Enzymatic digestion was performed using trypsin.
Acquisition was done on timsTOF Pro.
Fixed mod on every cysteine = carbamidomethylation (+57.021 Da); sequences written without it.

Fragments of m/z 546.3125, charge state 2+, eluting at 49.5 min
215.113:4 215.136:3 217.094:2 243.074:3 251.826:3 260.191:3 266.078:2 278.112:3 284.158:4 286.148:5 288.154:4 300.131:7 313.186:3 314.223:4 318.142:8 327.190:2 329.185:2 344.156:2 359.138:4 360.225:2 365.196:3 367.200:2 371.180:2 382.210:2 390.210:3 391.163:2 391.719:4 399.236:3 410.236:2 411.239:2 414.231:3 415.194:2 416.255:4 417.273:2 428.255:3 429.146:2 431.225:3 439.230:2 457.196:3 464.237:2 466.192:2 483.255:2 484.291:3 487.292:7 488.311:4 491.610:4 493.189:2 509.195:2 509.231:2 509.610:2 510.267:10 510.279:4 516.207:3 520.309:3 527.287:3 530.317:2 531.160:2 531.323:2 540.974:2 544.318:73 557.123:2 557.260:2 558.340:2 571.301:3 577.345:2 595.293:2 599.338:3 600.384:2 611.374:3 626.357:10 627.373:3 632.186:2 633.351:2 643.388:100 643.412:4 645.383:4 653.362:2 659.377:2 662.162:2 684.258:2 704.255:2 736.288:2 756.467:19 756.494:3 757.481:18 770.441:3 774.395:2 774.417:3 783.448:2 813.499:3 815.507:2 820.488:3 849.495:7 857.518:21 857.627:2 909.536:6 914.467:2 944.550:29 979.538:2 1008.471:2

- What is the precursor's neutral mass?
  Using (m/z − 1.00728) × 2, the mass is 1090.610 Da.

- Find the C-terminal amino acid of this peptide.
  Arginine, i.e. R.

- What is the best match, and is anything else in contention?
  FSTLVGAIQR
How sure: 99%

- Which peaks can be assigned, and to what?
  - y3, 416.255
- y4, 487.292
- y5, 544.318
- y6, 643.388
- y7, 756.467
- y8, 857.518
- y9, 944.550
- y2-NH3, 286.148
- y3-NH3, 399.236
- y5-NH3, 527.287
- y6-NH3, 626.357
- b2-H2O, 217.094
- b3-H2O, 318.142
- b4-H2O, 431.225
- TL internal, 215.136
- AIQ internal, 313.186

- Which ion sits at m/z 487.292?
  Peak m/z 487.292 -> y4: the last 4 residues (AIQR), charge 1+.

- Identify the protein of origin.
  Transforming growth factor-beta-induced protein ig-h3 (A0A8C1I8X5, Cyprinus carpio), residues 508 to 517 (not unique: other genes encoding it, 5).